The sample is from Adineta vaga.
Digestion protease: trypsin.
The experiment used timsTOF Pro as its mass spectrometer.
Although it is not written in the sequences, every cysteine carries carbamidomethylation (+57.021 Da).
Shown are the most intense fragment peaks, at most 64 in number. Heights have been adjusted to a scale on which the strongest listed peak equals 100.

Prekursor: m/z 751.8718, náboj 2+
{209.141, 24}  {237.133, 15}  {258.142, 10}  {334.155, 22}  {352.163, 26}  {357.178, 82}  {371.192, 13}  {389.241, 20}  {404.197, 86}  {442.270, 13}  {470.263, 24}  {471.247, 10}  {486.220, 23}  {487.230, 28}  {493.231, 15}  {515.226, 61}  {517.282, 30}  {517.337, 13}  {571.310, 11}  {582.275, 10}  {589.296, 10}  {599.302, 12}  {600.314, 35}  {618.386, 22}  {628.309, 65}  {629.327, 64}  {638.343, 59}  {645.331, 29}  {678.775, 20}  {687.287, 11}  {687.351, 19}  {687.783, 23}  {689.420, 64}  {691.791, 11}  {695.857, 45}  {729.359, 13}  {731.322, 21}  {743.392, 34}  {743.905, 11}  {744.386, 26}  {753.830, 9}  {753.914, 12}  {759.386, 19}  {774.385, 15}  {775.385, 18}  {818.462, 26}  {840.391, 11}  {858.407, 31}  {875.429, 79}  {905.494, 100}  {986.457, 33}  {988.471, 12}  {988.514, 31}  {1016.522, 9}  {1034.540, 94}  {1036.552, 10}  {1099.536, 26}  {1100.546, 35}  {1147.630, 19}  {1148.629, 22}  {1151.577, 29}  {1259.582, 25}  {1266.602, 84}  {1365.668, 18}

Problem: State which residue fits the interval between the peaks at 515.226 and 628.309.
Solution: Observed difference: 113.083. Matching residue: leucine or isoleucine (L/I). Residue mass: 113.084.

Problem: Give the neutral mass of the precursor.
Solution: 1501.729 Da, found by subtracting 1.00728 from the m/z and multiplying the difference by 2.

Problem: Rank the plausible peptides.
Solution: HVDYITEQICPK (99%)

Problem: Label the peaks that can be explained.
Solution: a2 (209.141), b2 (237.133), b3-18 (334.155), b3 (352.163), EQI internal (371.192), y3 (404.197), a4 (487.230), DYIT internal (493.231), b4 (515.226), y4 (517.282), a5 (600.314), b5 (628.309), y5 (645.331), b6 (729.359), y6 (774.385), b7-18 (840.391), b7 (858.407), y7 (875.429), b8 (986.457), y8 (988.514), b9 (1099.536), b9+i (1100.546), y9 (1151.577), b10 (1259.582), y10 (1266.602), y11 (1365.668)
Further peaks fit a co-eluting peptide: LDQLESEATKLEK (2+, m/z 752.40): b3 (357.178), y3 (389.241), b4 (470.263), y4 (517.337), b5 (599.302), y5 (618.386), y6 (689.420), y7 (818.462), y8 (905.494), y9 (1034.540)